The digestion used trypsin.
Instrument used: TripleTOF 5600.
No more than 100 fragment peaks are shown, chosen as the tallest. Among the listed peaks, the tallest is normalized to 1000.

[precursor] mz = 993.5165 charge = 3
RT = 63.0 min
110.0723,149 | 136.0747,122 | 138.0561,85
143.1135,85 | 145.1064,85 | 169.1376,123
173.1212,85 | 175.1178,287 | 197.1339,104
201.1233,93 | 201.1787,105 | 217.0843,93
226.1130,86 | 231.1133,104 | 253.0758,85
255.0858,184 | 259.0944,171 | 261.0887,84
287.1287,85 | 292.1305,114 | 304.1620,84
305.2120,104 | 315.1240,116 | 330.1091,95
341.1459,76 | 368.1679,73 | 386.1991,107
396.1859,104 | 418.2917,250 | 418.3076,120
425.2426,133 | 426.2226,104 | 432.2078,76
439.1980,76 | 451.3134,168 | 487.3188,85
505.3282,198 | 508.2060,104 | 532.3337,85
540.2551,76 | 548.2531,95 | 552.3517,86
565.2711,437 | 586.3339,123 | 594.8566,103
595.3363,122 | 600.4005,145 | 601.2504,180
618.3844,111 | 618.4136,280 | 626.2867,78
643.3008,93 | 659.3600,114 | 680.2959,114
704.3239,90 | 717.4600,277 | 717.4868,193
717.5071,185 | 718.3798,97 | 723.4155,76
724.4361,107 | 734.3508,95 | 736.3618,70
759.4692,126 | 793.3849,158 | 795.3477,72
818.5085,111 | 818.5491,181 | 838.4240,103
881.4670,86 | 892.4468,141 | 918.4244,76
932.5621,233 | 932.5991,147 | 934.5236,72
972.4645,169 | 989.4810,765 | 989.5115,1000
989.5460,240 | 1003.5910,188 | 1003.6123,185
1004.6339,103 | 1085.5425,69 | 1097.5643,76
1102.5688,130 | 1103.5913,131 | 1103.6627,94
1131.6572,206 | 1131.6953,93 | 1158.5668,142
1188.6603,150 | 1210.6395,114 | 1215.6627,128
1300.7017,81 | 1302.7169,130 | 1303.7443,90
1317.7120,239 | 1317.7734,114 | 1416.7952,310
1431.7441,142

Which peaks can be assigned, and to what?
y1 +R 175.1178; y2 +E 304.1620; y4 +NF 565.2711; y5 +D 680.2959; y6 +L 793.3849; y7 +V 892.4468; y8 +P 989.5115; y9 +L 1102.5688; y10 +L 1215.6627; y11 +S 1302.7169; y12 +E 1431.7441; b1 +[iTRAQ8plex]-L 418.2917; b2 +S 505.3282; b3 +L 618.4136; b4 +V 717.4868; b6 +TN 932.5621; b7 +A 1003.6123; b8 +Q 1131.6572; b10 +GE 1317.7120; b11 +V 1416.7952; y4-NH3 548.2531; y8-NH3 972.4645; y9-NH3 1085.5425; b2-H2O 487.3188; b3-H2O 600.4005; b10-NH3 1300.7017; a8 1103.6627; VTNA internal 386.1991; tag ion 305.2120

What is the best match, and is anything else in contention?
[iTRAQ8plex]-LSLVTNAQGEVMESLLPVLDNFER
Match confidence: 0.99
Other possibilities: none